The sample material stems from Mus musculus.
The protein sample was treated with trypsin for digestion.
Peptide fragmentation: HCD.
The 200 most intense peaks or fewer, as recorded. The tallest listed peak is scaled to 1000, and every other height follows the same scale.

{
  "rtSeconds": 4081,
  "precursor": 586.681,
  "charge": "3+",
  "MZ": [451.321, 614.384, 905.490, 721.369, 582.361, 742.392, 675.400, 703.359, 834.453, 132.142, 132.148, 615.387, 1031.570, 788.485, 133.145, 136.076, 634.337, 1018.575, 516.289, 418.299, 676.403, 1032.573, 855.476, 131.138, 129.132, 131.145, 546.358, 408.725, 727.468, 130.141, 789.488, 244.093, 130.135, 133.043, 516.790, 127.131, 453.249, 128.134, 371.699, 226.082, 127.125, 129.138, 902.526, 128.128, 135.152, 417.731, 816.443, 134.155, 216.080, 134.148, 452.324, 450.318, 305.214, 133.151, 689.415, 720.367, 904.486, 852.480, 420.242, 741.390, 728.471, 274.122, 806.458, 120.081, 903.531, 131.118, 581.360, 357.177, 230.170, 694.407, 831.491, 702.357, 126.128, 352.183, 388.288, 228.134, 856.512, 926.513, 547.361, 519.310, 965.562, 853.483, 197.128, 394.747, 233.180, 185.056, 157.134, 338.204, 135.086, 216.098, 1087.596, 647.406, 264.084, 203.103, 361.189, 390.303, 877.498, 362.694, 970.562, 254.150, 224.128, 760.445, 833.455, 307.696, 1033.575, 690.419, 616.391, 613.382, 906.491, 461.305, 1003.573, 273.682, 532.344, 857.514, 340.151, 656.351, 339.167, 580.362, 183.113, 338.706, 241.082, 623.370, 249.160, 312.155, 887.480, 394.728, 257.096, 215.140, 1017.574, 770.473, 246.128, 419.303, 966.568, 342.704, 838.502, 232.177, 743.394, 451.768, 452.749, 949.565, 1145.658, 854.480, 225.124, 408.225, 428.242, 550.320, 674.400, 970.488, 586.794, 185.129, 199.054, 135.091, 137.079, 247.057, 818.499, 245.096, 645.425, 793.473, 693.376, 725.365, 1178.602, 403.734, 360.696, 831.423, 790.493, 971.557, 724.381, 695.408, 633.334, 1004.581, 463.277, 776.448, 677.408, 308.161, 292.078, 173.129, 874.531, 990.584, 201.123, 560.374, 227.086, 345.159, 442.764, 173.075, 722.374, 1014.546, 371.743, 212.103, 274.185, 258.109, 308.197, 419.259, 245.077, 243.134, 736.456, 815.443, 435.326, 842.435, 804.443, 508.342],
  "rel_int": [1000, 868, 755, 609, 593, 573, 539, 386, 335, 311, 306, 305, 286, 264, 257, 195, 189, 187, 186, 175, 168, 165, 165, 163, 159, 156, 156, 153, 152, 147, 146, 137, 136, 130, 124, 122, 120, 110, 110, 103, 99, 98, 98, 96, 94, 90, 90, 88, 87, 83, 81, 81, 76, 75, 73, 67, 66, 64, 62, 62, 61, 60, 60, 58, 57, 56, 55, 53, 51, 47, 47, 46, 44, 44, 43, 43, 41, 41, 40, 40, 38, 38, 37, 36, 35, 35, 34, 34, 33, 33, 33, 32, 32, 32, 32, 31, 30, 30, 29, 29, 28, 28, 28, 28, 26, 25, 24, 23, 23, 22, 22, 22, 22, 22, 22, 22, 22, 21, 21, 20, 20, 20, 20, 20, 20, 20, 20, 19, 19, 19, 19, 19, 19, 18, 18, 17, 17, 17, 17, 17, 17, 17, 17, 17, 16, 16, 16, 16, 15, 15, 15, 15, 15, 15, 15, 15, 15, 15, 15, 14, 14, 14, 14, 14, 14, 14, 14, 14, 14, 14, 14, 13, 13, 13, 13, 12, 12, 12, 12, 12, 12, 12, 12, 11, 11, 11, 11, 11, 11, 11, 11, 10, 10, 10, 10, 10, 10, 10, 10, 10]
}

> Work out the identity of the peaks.
451.321 y1 +K(tmtpro)
614.384 y2 +Y
307.696 y2(2+)
727.468 y3 +I
856.512 y4 +E
970.562 y5 +N
418.299 b1 +(tmtpro)-I
546.358 b2 +Q
675.400 b3 +E
788.485 b4 +L
902.526 b5 +N
1031.570 b6 +E
838.502 y4-H2O
420.242 y4-NH3(2+)
770.473 b4-H2O
1014.546 b6-NH3
390.303 a1
647.406 a3
874.531 a5
1003.573 a6
339.167 int. ELN-H2O
357.177 int. ELN
136.076 Y immonium
305.214 tag ion
126.128 reporter
127.125 reporter
127.131 reporter
128.128 reporter
128.134 reporter
129.132 reporter
129.138 reporter
130.135 reporter
130.141 reporter
131.138 reporter
131.145 reporter
132.142 reporter
132.148 reporter
133.145 reporter
133.151 reporter
134.148 reporter
134.155 reporter
135.152 reporter
137.079 Y immonium iso1
308.197 y2(2+) iso1
419.303 b1 iso1
452.324 y1 iso1
547.361 b2 iso1
615.387 y2 iso1
616.391 y2 iso2
676.403 b3 iso1
677.408 b3 iso2
728.471 y3 iso1
789.488 b4 iso1
790.493 b4 iso2
857.514 y4 iso1
903.531 b5 iso1
971.557 y5 iso1
1004.581 a6 iso1
1032.573 b6 iso1
1033.575 b6 iso2

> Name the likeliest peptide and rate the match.
(tmtpro)-IQELNEIYK(tmtpro) (confidence 99%)

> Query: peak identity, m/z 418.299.
That's b1 at m/z 418.299, in other words the first residue (I), charge 1+.

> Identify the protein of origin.
Guanine nucleotide exchange factor DBS (Mcf2l, Q64096), residues 511 to 519.